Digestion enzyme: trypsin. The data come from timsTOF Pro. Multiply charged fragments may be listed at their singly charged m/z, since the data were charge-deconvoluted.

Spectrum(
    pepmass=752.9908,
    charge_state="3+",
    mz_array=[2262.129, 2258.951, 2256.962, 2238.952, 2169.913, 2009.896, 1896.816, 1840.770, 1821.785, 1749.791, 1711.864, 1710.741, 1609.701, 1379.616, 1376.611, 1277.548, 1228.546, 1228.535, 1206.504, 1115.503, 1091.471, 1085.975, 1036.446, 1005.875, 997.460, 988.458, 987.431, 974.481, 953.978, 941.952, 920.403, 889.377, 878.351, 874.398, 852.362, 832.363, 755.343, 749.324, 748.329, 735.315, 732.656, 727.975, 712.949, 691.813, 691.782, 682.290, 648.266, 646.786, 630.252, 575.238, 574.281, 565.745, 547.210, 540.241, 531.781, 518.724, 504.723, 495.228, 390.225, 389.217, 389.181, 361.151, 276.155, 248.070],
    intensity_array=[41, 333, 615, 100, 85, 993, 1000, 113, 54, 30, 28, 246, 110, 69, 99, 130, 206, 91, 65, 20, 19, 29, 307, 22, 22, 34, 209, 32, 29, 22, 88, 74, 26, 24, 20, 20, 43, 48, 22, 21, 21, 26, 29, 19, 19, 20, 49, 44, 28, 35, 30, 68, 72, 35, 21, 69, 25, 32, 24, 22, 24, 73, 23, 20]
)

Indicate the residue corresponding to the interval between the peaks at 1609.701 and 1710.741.
The distance between the peaks is 101.040, which fits the residue mass of threonine (T), 101.048.

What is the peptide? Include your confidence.
SC[Carbamidomethyl]LGETTESKQC[Carbamidomethyl]EDQDLEK - 99%

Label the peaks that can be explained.
248.070 b2, 276.155 y2, 361.151 b3, 518.724 y8 2+, 547.210 b5, 630.252 b6-H2O, 646.786 y10 2+, 648.266 b6, 682.290 b12-H2O 2+, 749.324 b7, 878.351 b8, 920.403 y15 2+, 1036.446 y8, 1379.616 y11, 1609.701 y13, 1710.741 y14, 1821.785 y15-H2O, 1896.816 y16, 2009.896 y17, 2169.913 y18, 2256.962 prec

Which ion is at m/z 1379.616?
For m/z 1379.616, the assignment is y11: the last 11 residues (SKQCEDQDLEK), charge 1+.